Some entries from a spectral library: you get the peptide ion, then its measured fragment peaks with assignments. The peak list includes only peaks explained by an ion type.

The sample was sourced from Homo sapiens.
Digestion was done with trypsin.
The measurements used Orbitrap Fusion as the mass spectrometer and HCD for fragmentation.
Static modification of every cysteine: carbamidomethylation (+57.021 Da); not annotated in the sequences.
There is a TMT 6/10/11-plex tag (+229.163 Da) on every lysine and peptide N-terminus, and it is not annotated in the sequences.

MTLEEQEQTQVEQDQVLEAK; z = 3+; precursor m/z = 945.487
200.139 73 internal-QV-CO
212.102 185 internal-QT-H2O
228.133 73 internal-QV
229.116 65 internal-VE
230.113 229 internal-QT
230.169 444 cleaved tag
240.097 332 internal-EQ-H2O
244.092 214 internal-QD
258.108 254 internal-EQ
343.158 63 internal-DQV
361.209 111 b1+
372.149 131 internal-QDQ
376.274 570 y1+
447.311 757 y2+
462.257 206 b2+
558.344 97 y3-H2O+
575.341 365 b3+
576.352 681 y3+
676.389 72 a4+
689.437 999 y4+
704.383 749 b4+
788.507 294 y5+
805.434 63 a5+
833.425 646 b5+
899.537 116 y6-NH3+
916.570 187 y6+
933.485 102 a6+
961.484 578 b6+
1031.592 191 y7+
1090.526 586 b7+
1142.628 77 y8-NH3+
1159.647 112 y8+
1190.597 77 a8+
1218.583 347 b8+
1288.686 188 y9+
1301.626 129 b9-H2O+
1319.635 132 b9+
1387.755 77 y10+
1429.677 63 b10-H2O+
1430.656 59 b10-NH3+
1447.693 152 b10+
1546.768 85 b11+
Reliability: 99%

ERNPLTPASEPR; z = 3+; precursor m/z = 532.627
158.092 76 y1-NH3+
175.118 255 y1+
230.170 999 cleaved tag
255.144 93 y2-NH3+
258.161 62 b2++
272.171 425 y2+
315.183 54 b3++
331.218 62 a1+
359.207 47 b1+
420.246 56 b5++
470.776 49 b6++
598.335 52 b9++
612.329 162 b3-NH3+
656.331 156 y6+
Reliability: 99%